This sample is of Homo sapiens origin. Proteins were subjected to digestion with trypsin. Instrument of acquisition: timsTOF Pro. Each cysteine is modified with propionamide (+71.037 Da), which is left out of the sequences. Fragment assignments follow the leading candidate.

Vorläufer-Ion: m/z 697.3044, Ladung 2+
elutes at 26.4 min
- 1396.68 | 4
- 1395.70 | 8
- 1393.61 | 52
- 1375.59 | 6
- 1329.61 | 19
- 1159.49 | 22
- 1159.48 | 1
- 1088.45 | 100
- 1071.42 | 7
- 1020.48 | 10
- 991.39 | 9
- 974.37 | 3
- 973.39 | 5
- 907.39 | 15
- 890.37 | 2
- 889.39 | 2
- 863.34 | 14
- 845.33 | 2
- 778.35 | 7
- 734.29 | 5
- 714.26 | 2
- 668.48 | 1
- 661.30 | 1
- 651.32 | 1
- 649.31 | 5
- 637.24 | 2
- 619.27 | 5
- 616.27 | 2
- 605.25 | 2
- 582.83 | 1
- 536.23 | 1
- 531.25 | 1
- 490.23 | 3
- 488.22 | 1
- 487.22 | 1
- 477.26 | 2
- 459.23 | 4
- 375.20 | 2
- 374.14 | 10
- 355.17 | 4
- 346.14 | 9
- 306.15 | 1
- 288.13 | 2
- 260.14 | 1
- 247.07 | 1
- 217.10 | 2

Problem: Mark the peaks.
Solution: {"375.20": "y3 +EAR", "490.23": "y4 +D", "619.27": "y5 +E", "734.29": "y6 +D", "863.34": "y7 +E", "991.39": "y8 +Q", "1088.45": "y9 +P", "1159.48": "y10 +A", "306.15": "b3 +FSA", "531.25": "b5 +PQ", "845.33": "y7-H2O", "973.39": "y8-H2O", "974.37": "y8-NH3", "1071.42": "y9-NH3", "217.10": "b2-H2O", "288.13": "b3-H2O", "714.26": "internal-PQEDED"}

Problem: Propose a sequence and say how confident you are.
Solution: FSAPQEDEDEAR [99%]

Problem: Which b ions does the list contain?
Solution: b3 and b5.

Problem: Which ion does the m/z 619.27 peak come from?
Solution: The peak at m/z 619.27 is y5: the last 5 residues (EDEAR), charge 1+.

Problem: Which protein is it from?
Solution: Microtubule-associated serine/threonine-protein kinase 1 (MAST1, Q9Y2H9), residues 807 to 818.

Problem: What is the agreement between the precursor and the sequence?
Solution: Using the theoretical m/z of 697.2970, one obtains an error of +10.7 ppm.